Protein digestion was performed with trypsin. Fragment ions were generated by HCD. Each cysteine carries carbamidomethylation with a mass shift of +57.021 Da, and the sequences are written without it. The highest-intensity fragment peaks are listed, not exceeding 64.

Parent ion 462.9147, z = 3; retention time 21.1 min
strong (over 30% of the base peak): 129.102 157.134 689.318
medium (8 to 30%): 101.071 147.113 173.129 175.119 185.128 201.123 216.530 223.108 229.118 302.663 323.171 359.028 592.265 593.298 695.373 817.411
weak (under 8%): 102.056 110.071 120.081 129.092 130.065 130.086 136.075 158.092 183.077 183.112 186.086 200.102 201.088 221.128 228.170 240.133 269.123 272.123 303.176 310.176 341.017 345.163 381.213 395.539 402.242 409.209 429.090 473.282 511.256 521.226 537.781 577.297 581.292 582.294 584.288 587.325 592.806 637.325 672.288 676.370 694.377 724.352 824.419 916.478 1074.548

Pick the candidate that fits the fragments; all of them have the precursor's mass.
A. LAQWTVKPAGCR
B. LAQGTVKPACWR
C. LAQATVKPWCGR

The answer is B.

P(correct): 99%
Annotation:
101.071  imm. Q
157.134  a2
158.092  y1-NH3
175.119  y1
185.128  b2
345.163  y5(2+)
409.209  y6(2+)
521.226  y3
537.781  y9(2+)
592.265  y4
592.806  y10-H2O(2+)
593.298  y10-NH3(2+)
637.325  y11(2+)
672.288  y5-NH3
689.318  y5
817.411  y6
916.478  y7
1074.548  y9